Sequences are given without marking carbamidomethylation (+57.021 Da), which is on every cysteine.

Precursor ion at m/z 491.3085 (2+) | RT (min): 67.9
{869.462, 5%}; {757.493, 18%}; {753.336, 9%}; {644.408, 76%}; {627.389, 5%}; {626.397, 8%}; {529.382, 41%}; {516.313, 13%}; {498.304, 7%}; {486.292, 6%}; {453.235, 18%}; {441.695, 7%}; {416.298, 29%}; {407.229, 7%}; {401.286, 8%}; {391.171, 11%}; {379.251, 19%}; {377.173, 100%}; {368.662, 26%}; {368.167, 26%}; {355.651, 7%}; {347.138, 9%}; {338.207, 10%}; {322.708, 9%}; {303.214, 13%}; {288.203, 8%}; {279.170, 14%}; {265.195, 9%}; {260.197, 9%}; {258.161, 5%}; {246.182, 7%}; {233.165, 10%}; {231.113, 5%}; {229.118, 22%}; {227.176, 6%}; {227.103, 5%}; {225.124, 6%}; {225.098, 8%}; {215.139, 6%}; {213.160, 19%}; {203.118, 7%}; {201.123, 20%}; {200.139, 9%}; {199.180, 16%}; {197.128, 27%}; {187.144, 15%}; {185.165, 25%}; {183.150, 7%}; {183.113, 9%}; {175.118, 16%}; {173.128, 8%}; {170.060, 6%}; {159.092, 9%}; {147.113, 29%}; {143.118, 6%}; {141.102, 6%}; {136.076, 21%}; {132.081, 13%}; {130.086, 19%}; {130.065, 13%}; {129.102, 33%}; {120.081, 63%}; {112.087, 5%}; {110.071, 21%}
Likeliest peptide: [-17.0265]-QLLDLIRK
Confidence: high
Other candidates: none
Modifications: cyclisation to pyroglutamate on the N-terminus
Chemical formula: C45H80N12O12
Error: +0.6 ppm
Matched intensity: 37%
Cleavages seen: 6 of 7
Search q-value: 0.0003
Taxon: Dehalobacter restrictus
Precursor neutral mass: 980.602 Da
Residues the ladder does not order: Q1-L2
Assignments: immonium R-NH3 at 112.087, y1-H2O at 129.102, y1-NH3 at 130.086, y1 at 147.113, a2 at 197.128, b2 at 225.124, y4^2 at 265.195, y2 at 303.214, y5^2 at 322.708, b3 at 338.207, y6^2 at 379.251, y3 at 416.298, b4 at 453.235, internal DLIR at 498.304, y4 at 529.382, y5-H2O at 626.397, y5-NH3 at 627.389, y5 at 644.408, y6 at 757.493

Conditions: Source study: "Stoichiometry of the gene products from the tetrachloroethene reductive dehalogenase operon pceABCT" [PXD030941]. Taxon: Dehalobacter restrictus. Protein cleavage by trypsin. Instrument = Orbitrap Exploris 480; fragmentation = HCD.